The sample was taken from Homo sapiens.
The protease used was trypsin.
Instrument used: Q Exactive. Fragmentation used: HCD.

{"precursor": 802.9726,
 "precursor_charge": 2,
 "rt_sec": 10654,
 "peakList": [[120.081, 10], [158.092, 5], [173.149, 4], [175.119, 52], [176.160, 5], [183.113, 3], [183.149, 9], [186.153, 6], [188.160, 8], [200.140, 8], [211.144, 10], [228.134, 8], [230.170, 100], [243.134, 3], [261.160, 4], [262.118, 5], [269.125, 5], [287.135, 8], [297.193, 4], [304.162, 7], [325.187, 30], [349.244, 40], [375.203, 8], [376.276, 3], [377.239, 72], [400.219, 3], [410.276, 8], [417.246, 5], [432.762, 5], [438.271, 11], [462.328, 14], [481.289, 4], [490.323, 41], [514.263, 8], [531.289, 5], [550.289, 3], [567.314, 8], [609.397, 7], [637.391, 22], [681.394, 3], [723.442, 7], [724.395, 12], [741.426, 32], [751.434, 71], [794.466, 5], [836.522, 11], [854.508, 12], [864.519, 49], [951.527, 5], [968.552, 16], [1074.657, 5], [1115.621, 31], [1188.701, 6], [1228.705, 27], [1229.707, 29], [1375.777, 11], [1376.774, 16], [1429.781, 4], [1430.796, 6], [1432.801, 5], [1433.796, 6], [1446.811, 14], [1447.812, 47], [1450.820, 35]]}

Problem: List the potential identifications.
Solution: {"(+229.16)-FLFNLPLNIER": 0.99}

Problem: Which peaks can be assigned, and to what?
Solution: 120.081 immonium F, 158.092 y1-NH3, 175.119 y1, 183.149 internal LP-CO, 200.140 internal NL-CO, 211.144 internal LP, 228.134 internal NL, 230.170 intact tag, 243.134 internal IE, 261.160 internal LF, 262.118 internal FN, 287.135 y2-NH3, 304.162 y2, 325.187 internal NLP, 349.244 a1, 375.203 internal LFN, 377.239 b1, 400.219 y3-NH3, 417.246 y3, 438.271 internal NLPL, 462.328 a2, 490.323 b2, 514.263 y4-NH3, 531.289 y4, 567.314 internal PLNIE, 609.397 a3, 637.391 b3, 723.442 a4, 724.395 y6-NH3, 741.426 y6, 751.434 b4, 794.466 precursor-NH3++, 836.522 a5, 854.508 y7, 864.519 b5, 951.527 y8-NH3, 968.552 y8, 1074.657 b7, 1115.621 y9, 1188.701 b8, 1228.705 y10, 1229.707 y10 isotope